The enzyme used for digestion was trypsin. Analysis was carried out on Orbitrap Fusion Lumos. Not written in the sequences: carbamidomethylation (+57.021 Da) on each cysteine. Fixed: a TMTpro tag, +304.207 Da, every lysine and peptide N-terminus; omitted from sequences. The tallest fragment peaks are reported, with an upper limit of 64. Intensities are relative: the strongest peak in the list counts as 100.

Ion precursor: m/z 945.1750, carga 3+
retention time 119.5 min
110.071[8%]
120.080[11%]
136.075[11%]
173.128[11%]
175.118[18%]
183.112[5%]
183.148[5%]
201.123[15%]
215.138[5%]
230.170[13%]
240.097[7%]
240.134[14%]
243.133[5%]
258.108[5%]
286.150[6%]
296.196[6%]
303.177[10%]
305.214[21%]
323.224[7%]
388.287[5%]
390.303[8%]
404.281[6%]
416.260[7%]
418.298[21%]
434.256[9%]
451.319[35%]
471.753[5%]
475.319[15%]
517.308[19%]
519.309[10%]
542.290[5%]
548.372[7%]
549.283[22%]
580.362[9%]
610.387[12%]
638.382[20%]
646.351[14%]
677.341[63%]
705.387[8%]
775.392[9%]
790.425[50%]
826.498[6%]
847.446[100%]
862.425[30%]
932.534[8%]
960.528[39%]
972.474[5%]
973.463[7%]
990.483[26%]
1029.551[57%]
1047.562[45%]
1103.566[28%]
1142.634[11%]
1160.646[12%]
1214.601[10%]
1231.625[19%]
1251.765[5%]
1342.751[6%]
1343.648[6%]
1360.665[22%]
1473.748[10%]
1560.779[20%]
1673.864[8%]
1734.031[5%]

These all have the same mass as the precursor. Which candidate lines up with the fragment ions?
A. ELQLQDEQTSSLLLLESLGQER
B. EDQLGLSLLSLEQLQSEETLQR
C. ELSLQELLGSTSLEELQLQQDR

Candidate B.

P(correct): 99%
Annotated peaks: 175.118 y1 | 303.177 y2 | 416.260 y3 | 517.308 y4 | 646.351 y5 | 775.392 y6 | 862.425 y7 | 990.483 y8 | 1103.566 y9 | 1231.625 y10 | 1360.665 y11 | 1473.748 y12 | 1560.779 y13 | 1673.864 y14 | 434.256 b1 | 549.283 b2 | 677.341 b3 | 790.425 b4 | 847.446 b5 | 960.528 b6 | 1047.562 b7 | 1160.646 b8 | 286.150 y2-NH3 | 972.474 y8-H2O | 973.463 y8-NH3 | 1214.601 y10-NH3 | 1343.648 y11-NH3 | 1029.551 b7-H2O | 1142.634 b8-H2O | 1342.751 b10-H2O | 932.534 a6 | 173.128 int(LS-CO) | 183.112 int(LS-H2O) | 201.123 int(LS) | 215.138 int(TL) | 240.097 int(EQ-H2O) | 243.133 int(LE) | 258.108 int(EQ) | 305.214 cleaved tag